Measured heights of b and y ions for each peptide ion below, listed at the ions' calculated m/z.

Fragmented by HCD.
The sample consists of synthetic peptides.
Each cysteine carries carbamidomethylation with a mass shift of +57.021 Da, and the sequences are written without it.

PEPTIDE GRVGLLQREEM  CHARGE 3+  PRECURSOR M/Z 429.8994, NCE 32
<peaks>
150.058 / 59 "y1"
214.130 / 5 "b2"
242.156 / 3 "b5²⁺"
370.220 / 23 "b4"
440.777 / 8 "b8²⁺"
483.304 / 100 "b5"
564.245 / 23 "y4"
569.820 / 40 "b10²⁺"
596.388 / 25 "b6"
692.303 / 61 "y5"
805.387 / 16 "y6"
</peaks>

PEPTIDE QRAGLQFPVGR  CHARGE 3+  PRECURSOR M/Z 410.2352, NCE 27
<peaks>
175.119 / 11 "y1"
214.634 / 27 "y4²⁺"
232.140 / 6 "y2"
263.658 / 3 "b5²⁺"
288.169 / 2 "y5²⁺"
327.688 / 9 "b6²⁺"
331.209 / 13 "y3"
401.222 / 4 "b7²⁺"
413.226 / 8 "b4"
428.262 / 100 "y4"
526.310 / 22 "b5"
575.330 / 23 "y5"
654.368 / 48 "b6"
801.437 / 9 "b7"
</peaks>

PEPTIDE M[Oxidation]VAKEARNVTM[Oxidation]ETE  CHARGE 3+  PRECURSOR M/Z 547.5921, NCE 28
<peaks>
148.060 / 82 "y1"
247.111 / 14 "b2"
249.108 / 48 "y2"
318.148 / 11 "b3"
401.716 / 2 "b7²⁺"
446.243 / 1 "b4"
458.737 / 3 "b8²⁺"
508.271 / 16 "b9²⁺"
525.186 / 1 "y4"
558.795 / 30 "b10²⁺"
575.286 / 5 "b5"
626.234 / 1 "y5"
632.313 / 54 "b11²⁺"
646.323 / 1 "b6"
696.834 / 100 "b12²⁺"
697.833 / 22 "y12²⁺"
747.358 / 42 "b13²⁺"
747.367 / 42 "y13²⁺"
1015.535 / 1 "b9"
1116.583 / 1 "b10"
</peaks>

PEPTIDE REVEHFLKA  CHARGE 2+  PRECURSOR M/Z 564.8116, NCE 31
<peaks>
218.150 / 54 "y2"
326.164 / 98 "b5²⁺"
331.234 / 9 "y3"
399.698 / 100 "b6²⁺"
456.240 / 28 "b7²⁺"
514.262 / 23 "b4"
520.288 / 27 "b8²⁺"
651.321 / 90 "b5"
798.389 / 51 "b6"
911.473 / 80 "b7"
</peaks>

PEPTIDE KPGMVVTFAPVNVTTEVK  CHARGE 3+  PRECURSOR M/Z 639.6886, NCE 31
<peaks>
147.113 / 31 "y1"
226.155 / 14 "b2"
246.181 / 23 "y2"
283.176 / 3 "b3"
357.204 / 9 "b7²⁺"
375.224 / 7 "y3"
414.217 / 3 "b4"
466.257 / 11 "b9²⁺"
476.271 / 13 "y4"
493.779 / 100 "y9²⁺"
513.285 / 11 "b5"
514.784 / 7 "b10²⁺"
529.298 / 23 "y10²⁺"
577.319 / 50 "y5"
612.354 / 23 "b6"
621.339 / 7 "b12²⁺"
676.388 / 23 "y6"
713.401 / 40 "b7"
721.397 / 3 "b14²⁺"
790.430 / 97 "y7"
860.470 / 53 "b8"
889.499 / 30 "y8"
931.507 / 79 "b9"
986.552 / 91 "y9"
1057.589 / 8 "y10"
1127.628 / 6 "b11"
</peaks>

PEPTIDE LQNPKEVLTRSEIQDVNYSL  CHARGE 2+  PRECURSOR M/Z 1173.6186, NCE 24
<peaks>
242.150 / 27 "b2"
356.193 / 31 "b3"
496.240 / 13 "y4"
595.309 / 14 "y5"
710.383 / 16 "b6"
809.452 / 29 "b7"
818.954 / 9 "b14²⁺"
838.394 / 26 "y7"
876.468 / 69 "b15²⁺"
926.002 / 94 "b16²⁺"
951.478 / 13 "y8"
983.024 / 95 "b17²⁺"
996.026 / 43 "y17²⁺"
1053.047 / 38 "y18²⁺"
1064.555 / 100 "b18²⁺"
1108.071 / 81 "b19²⁺"
1117.077 / 17 "y19²⁺"
1179.684 / 13 "b10"
1395.759 / 21 "b12"
1508.843 / 32 "b13"
1537.786 / 17 "y13"
1636.902 / 18 "b14"
</peaks>

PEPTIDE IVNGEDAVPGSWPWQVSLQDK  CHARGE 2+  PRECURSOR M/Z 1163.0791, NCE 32
<peaks>
147.113 / 1 "y1"
213.160 / 6 "b2"
262.140 / 4 "y2"
327.203 / 5 "b3"
384.224 / 2 "b4"
390.198 / 4 "y3"
503.282 / 5 "y4"
513.267 / 4 "b5"
590.314 / 21 "y5"
628.294 / 6 "b6"
689.383 / 10 "y6"
699.331 / 17 "b7"
764.383 / 3 "y13²⁺"
798.399 / 7 "b8"
817.441 / 7 "y7"
1003.521 / 3 "y8"
1039.505 / 1 "b11"
1100.573 / 45 "y9"
1225.585 / 1 "b12"
1286.653 / 8 "y10"
1373.685 / 3 "y11"
1430.706 / 4 "y12"
1527.759 / 100 "y13"
1626.828 / 4 "y14"
1697.865 / 2 "y15"
1812.891 / 2 "y16"
</peaks>